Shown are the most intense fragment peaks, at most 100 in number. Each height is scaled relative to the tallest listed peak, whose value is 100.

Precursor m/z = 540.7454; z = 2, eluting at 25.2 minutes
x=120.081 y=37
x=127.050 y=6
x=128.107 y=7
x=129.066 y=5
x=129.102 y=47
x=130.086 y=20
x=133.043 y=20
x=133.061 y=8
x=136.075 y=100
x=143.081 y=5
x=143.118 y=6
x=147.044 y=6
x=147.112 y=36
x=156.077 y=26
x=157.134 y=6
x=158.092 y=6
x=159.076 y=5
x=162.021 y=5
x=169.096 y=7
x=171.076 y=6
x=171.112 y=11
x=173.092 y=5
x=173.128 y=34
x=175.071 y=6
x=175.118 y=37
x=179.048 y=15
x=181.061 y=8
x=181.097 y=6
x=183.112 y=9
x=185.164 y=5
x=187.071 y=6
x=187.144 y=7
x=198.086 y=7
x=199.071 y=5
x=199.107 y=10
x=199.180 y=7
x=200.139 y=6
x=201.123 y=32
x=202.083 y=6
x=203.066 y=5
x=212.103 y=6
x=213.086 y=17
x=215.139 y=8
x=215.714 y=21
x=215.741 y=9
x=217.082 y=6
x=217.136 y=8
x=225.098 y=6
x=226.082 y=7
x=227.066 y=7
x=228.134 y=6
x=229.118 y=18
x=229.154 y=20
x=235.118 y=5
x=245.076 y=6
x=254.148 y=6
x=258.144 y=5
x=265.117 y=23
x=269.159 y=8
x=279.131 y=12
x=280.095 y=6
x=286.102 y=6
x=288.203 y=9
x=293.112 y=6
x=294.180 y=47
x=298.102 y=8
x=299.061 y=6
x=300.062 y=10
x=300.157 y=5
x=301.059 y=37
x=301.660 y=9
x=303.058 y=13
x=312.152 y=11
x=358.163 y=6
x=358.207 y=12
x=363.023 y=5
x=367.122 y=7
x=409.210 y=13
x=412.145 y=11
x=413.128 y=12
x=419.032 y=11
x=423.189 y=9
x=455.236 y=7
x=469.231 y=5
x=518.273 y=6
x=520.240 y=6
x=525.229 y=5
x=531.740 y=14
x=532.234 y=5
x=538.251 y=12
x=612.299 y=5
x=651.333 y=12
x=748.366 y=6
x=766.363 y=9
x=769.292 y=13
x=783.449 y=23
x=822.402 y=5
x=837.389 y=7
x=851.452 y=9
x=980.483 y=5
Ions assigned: y1 +K 147.11, y2 +F 294.18, y3 +D 409.21, y4 +E 538.25, y5 +I 651.33, y6 +D 766.36, y7 +A 837.39, y1-H2O 129.10, y1-NH3 130.09, y4-H2O 520.24, b2-H2O 226.08, b2-NH3 227.07, b3-NH3 298.10, b4-H2O 412.15, b4-NH3 413.13, b5-H2O 525.23, b7-H2O 769.29, precursor-H2O 2+ 531.74, precursor-NH3 2+ 532.23, ADI internal 300.16, Imm-F 120.08
Candidates, best first:
* QDADIEDFK	0.99
Monoisotopic mass: 1079.4771 Da
Error: -0.8 ppm
Explained intensity: 28%
Backbone bonds with an ion: 7 of 8
From protein: Endoplasmic reticulum chaperone BiP (Hspa5, P20029)
Specificity: one end was not made by the enzyme
Residues the ladder does not order: Q1-D2

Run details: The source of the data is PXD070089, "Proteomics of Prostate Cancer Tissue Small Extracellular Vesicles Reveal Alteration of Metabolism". The material is from Mus musculus. The study compares the proteome of small extracellular vesicles isolated from orthotopic prostate tumours in nude mice with those from normal prostate tissue, to find metabolic changes linked to prostate cancer. Tumours came from implanted luciferase-labelled prostate cancer cells, and tissues were harvested after four weeks. Experimental condition: material: prostate tissue small extracellular vesicles; extract: ultracentrifugation with iodixanol density cushion. Peptides were generated by digestion with trypsin. For these measurements the instrument was Q Exactive HF and fragmentation was done by HCD.